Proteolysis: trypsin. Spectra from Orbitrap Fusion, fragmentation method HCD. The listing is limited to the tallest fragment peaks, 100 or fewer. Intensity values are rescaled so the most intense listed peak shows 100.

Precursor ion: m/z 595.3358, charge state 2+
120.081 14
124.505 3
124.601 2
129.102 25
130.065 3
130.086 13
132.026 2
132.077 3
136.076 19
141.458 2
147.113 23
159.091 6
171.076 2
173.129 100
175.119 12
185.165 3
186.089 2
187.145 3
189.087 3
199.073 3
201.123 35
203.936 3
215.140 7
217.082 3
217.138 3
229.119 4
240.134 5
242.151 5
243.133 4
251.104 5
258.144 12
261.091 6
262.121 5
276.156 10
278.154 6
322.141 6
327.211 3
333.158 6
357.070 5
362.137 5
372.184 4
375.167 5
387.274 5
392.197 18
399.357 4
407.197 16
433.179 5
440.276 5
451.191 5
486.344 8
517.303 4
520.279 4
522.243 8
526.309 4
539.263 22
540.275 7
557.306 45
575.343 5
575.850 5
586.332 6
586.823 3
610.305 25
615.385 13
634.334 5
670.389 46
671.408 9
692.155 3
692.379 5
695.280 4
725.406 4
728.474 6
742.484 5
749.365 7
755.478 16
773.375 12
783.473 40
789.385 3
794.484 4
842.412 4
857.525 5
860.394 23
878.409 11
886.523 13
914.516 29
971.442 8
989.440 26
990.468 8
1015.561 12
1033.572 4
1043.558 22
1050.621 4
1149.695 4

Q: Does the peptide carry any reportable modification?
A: None to report.

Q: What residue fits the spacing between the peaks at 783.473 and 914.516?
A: For a gap of 131.043, the match is methionine (M), with residue mass 131.040.

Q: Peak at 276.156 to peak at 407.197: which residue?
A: The gap amounts to 131.041; the matching residue is methionine (M) at residue mass 131.040.

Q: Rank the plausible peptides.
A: RTLADIIMEK [99%]

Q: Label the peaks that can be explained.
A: [(147.113, "y1"), (276.156, "y2"), (407.197, "y3"), (520.279, "y4"), (1033.572, "y9"), (557.306, "b5"), (670.389, "b6"), (783.473, "b7"), (914.516, "b8"), (1043.558, "b9"), (129.102, "y1-H2O"), (130.086, "y1-NH3"), (258.144, "y2-H2O"), (1015.561, "y9-H2O"), (540.275, "b5-NH3"), (755.478, "a7"), (886.523, "a8"), (586.332, "parent-H2O++"), (586.823, "parent-NH3++")]

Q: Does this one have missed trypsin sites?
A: 1, on the C-terminal side of R1.

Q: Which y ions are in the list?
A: y1, y2, y3, y4 and y9.

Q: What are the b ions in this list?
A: b5, b6, b7, b8 and b9.

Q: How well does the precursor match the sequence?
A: Referenced to the computed m/z of 595.3341, the error is +2.9 ppm.